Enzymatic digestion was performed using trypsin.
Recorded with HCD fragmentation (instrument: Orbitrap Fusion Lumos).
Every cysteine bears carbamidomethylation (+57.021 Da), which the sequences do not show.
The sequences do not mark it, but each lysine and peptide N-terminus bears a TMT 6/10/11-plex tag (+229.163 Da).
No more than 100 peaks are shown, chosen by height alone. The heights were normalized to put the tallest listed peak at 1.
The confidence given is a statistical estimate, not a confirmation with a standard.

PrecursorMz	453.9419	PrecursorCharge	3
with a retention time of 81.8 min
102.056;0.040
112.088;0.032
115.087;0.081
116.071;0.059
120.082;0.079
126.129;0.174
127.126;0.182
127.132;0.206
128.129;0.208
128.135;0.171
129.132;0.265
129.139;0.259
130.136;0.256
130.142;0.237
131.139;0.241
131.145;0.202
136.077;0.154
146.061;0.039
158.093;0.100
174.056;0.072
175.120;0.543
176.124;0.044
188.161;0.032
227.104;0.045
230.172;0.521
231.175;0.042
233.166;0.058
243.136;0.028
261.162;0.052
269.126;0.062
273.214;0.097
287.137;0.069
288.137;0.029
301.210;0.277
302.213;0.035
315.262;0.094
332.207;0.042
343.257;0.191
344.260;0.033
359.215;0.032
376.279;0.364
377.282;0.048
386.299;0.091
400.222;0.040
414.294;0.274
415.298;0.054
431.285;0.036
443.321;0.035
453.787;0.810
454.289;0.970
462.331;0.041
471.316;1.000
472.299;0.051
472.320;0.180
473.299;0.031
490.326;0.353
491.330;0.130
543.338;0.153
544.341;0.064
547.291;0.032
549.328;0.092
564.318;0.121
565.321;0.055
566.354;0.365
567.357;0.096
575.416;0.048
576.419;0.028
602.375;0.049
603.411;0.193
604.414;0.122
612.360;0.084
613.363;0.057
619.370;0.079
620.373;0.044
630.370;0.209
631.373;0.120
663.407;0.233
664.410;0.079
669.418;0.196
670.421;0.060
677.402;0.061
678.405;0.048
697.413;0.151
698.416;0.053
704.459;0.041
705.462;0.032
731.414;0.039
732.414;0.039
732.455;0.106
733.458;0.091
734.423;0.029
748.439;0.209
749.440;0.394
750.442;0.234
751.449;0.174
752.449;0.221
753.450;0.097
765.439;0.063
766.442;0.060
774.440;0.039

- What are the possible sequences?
  ALGPEPW(kyn)K
Confidence in the match: 90%

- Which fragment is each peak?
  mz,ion
471.316,b3
230.172,cleaved tag
566.354,y2
376.279,y1
301.210,b1
414.294,b2
129.132,tag reporter
129.139,tag reporter
130.136,tag reporter
131.139,tag reporter
130.142,tag reporter
663.407,y3
128.129,tag reporter
127.132,tag reporter
131.145,tag reporter
669.418,a5
127.126,tag reporter
472.320,b3 13C
126.129,tag reporter
128.135,tag reporter
697.413,b5
273.214,a1
567.357,y2 13C
549.328,y2-17
386.299,a2
664.410,y3 13C
670.421,a5 13C
415.298,b2 13C
698.416,b5 13C
377.282,y1 13C
231.175,cleaved tag 13C
332.207,y3^2
102.056,imm. E
774.440,y4-18
302.213,b1 13C
443.321,a3